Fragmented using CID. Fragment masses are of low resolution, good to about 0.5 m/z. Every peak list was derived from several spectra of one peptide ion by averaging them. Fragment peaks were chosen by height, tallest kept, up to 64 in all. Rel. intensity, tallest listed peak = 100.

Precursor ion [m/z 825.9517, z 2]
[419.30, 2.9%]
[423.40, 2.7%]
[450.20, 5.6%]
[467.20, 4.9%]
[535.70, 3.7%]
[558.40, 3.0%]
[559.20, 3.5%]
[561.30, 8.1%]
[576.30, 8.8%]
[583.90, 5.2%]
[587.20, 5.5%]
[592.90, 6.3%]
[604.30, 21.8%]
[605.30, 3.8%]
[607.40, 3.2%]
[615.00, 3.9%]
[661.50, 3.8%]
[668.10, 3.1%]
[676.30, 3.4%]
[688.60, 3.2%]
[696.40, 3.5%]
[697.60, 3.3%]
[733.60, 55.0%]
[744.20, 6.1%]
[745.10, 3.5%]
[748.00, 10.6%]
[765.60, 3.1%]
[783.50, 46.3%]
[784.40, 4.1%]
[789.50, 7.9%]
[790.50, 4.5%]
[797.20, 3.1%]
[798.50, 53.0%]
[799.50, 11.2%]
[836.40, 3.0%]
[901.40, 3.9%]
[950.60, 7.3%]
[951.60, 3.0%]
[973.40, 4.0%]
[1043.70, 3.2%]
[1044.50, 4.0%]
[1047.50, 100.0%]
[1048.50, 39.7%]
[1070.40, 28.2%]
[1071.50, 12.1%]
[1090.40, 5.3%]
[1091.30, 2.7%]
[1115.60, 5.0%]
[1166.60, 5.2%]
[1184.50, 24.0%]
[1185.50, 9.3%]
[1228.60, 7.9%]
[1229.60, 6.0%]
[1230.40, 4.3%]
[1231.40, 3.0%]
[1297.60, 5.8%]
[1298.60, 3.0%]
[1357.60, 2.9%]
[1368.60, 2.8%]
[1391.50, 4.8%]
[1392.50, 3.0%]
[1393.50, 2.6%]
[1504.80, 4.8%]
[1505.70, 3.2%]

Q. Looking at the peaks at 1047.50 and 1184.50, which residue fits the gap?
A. Gap 137.00: histidine (H), residue mass 137.06.

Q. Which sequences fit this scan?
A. ANPALHPGQSAAIYLK [confident]

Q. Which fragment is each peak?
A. y_10 = 1047.50 | y_14(2+) = 733.60 | y_10 iso1 = 1048.50 | y_11 = 1184.50 | b_6 = 604.30 | y_11 iso1 = 1185.50 | a_6 = 576.30 | b_13 = 1228.60 | y_9 = 950.60 | y_11(2+) = 592.90 | b_13 iso1 = 1229.60 | y_12 = 1297.60 | b_5-17 = 450.20 | b_6-17 = 587.20 | y_11-18 = 1166.60 | b_12 = 1115.60 | b_5 = 467.20 | b_15 = 1504.80 | b_10 = 973.40 | b_11 = 1044.50 | b_6 iso1 = 605.30 | y_5 = 607.40 | b_15 iso1 = 1505.70 | y_9 iso1 = 951.60 | y_12 iso1 = 1298.60 | y_13 = 1368.60 | y_3 = 423.40

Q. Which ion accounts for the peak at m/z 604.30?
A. The annotation at m/z 604.30 is b_6, which stands for the first 6 residues (ANPALH), charge 1+.

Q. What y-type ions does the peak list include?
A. y3, y5, y9, y10, y11, y12, y13 and y14.

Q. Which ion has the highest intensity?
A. Ion y_10 is the peak at m/z 1047.50: the last 10 residues (PGQSAAIYLK), charge 1+.

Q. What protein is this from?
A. Phenylalanine--tRNA ligase beta subunit (pheT, P07395), residues 640 to 655.